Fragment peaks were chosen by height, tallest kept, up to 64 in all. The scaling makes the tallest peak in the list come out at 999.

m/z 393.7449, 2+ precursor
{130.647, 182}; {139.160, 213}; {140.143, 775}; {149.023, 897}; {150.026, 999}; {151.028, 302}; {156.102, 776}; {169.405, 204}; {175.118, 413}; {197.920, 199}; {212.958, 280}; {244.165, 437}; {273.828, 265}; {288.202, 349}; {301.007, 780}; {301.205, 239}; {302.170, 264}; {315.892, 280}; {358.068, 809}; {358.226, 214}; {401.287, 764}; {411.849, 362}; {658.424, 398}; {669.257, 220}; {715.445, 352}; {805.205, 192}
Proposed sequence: AGGTVLLR
Confidence: tentative, 60%
Competing matches: AGGK[Lactyl]IIR (speculative, 25%)
More than one peptide fits the precursor and some of the fragments.
Observed mass: 785.475 Da
Interpreted peaks for the leading candidate:
401.287  y3
175.118  y1
658.424  y6
715.445  y7
288.202  y2
301.205  y5²⁺
358.226  y7²⁺

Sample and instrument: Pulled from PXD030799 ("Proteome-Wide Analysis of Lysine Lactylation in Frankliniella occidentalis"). Sample organism: Frankliniella sp. BIOUG14947-G11. Sample conditions: material: whole insect; extract: anti-lactyllysine immunoaffinity enrichment. The protease used was trypsin. Fragmentation was carried out by HCD, with Q Exactive HF as the instrument.